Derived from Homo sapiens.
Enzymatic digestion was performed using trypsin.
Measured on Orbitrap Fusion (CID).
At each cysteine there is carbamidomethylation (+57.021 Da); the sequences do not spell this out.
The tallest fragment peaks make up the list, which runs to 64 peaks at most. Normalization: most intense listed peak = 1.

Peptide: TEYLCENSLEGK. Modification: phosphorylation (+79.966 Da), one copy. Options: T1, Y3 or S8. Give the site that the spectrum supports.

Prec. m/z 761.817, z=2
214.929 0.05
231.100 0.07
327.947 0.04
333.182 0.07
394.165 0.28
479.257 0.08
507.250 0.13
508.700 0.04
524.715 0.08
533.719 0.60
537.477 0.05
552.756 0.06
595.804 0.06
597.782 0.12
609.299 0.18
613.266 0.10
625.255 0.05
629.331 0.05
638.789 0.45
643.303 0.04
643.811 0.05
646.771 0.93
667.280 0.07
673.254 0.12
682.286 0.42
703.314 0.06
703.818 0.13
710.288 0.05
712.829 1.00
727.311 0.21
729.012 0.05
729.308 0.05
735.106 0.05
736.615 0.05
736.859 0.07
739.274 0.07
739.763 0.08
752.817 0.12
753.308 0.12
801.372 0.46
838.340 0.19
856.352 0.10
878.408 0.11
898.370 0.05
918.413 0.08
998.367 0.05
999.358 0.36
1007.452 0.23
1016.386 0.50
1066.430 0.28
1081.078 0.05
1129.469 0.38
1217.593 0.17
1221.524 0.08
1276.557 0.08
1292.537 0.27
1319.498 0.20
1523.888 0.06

The answer is S8, corresponding to TEYLCENS[+79.9663]LEGK. Compatible with b3 at 394.165, y8 at 1016.386 and y9 at 1129.469: S8. Not compatible: Y3. y10++ at 646.771, y8 at 1016.386 and y9 at 1129.469 will fit S8 but will not fit T1.

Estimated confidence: very high, 99%
Identified fragments: y3 333.182, y5 613.266, y6 727.311, y7 856.352, y8 1016.386, y8++ 508.700, y9 1129.469, y10 1292.537, y10++ 646.771, b2 231.100, b3 394.165, b4 507.250, b5 667.280, b10 1319.498, y6-H3PO4 629.331, y6-NH3 710.288, y7-H2O 838.340, y8-H3PO4 918.413, y8-H2O 998.367, y8-NH3 999.358, y10-H3PO4++ 597.782, b10-H3PO4 1221.524, a4 479.257, precursor-H3PO4++ 712.829, precursor-H2O++ 752.817, precursor-NH3++ 753.308